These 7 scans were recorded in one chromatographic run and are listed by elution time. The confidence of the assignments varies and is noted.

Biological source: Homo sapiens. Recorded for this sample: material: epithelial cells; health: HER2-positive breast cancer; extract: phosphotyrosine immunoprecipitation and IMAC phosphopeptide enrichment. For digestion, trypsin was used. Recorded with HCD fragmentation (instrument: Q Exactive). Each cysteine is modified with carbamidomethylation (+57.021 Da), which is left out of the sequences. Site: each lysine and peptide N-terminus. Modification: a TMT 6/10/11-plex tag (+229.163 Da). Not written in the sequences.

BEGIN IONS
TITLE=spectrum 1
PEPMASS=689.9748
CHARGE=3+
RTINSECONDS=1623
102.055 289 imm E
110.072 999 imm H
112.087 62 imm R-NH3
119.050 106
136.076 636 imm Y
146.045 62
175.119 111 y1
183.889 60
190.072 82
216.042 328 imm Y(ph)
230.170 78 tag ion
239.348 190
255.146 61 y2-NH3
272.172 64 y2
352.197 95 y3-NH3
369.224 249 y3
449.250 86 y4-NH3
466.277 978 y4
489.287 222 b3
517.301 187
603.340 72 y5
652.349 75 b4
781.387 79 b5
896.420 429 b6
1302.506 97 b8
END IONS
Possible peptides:
1) STAYEDYY(+79.97)YHPPPR [0.45]
2) STAYEDY(+79.97)YYHPPPR [0.25]
3) STAYEDYYY(+79.97)HPPPR [0.25]
Same sequence; the site is what is uncertain.
Species: Homo sapiens

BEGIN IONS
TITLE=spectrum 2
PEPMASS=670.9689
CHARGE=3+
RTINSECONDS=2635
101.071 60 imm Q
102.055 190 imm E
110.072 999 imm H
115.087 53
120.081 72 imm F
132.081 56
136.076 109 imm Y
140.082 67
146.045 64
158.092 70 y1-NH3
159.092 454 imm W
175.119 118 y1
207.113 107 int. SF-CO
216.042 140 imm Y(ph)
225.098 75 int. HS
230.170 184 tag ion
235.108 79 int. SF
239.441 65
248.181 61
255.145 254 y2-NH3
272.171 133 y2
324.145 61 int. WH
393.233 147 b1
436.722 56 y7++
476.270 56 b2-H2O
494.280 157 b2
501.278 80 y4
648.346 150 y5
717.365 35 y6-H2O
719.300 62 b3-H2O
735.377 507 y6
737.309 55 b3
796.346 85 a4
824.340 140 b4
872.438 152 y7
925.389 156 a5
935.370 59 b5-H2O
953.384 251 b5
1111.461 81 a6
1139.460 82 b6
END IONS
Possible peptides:
1) YTY(+79.97)SEWHSFTQPR [0.99]
Theoretical neutral mass: 2009.8876 Da
Order not shown by the fragments: T10-Q11

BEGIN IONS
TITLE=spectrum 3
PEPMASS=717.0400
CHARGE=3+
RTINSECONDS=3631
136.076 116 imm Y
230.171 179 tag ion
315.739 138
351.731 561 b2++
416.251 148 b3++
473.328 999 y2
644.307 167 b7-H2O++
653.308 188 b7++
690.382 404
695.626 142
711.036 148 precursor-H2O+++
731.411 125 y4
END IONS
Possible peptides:
1) KDEGSY(+79.97)SLEEPK [0.80]

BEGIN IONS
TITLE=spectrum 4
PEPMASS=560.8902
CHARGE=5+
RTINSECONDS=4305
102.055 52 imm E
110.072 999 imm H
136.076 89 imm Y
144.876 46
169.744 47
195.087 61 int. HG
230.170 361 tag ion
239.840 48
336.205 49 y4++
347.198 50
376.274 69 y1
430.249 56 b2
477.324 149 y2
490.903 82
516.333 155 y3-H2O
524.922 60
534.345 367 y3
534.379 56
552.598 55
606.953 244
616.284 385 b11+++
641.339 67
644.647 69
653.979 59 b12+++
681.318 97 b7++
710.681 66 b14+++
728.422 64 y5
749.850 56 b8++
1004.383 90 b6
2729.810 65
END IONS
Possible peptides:
1) EAEY(+79.97)SDKHGQYLIGHGTK [0.95]
Theoretical neutral mass: 2799.4201 Da
Species: Homo sapiens
Order not shown by the fragments: E1-A2, E3-D6, G9-Y11

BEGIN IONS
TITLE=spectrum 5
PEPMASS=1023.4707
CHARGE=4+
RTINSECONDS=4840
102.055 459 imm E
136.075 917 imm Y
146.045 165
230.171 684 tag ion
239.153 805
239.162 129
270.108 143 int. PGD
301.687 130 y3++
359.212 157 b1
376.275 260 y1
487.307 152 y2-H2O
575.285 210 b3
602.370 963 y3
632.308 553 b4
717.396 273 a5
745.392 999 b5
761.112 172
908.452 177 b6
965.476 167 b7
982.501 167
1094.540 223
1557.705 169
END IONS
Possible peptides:
1) ESEGLYGQPGDETY(+79.97)QDIFRDFSQMASNNPEK [0.40]
2) ESEGLYGQPGDETYQDIFRDFSQMAS(+79.97)NNPEK [0.25]
3) ESEGLYGQPGDETYQDIFRDFS(+79.97)QMASNNPEK [0.10]
4) ESEGLYGQPGDET(+79.97)YQDIFRDFSQMASNNPEK [0.10]
Same sequence; the site is what is uncertain.
Species: Homo sapiens

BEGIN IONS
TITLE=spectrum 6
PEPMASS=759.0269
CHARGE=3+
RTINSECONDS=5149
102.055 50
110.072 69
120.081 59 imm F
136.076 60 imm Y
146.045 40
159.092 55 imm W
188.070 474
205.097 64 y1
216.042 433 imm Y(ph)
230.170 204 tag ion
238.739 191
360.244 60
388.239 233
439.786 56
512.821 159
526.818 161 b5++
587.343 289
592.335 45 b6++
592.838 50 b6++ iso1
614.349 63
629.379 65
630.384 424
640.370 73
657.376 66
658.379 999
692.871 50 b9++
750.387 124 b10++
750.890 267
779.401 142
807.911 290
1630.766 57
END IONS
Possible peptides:
1) KGNFFMGGSDGGY(+79.97)TIW [0.75]
2) KGNFFMGGSDGGYT(+79.97)IW [0.15]
Same sequence; the site is what is uncertain.
Species: Homo sapiens

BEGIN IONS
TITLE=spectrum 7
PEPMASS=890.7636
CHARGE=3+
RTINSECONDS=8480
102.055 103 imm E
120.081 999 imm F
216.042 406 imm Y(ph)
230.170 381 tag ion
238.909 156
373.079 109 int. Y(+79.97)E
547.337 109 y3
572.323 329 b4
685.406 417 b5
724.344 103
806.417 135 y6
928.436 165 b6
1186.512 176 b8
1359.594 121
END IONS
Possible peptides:
1) AAAEIY(+79.97)EEFLAAFEGSDGNK [0.90]
Theoretical neutral mass: 2669.2668 Da
Species: Homo sapiens
Order not shown by the fragments: A1-E4, F9-E14, G15-D17, G18-K20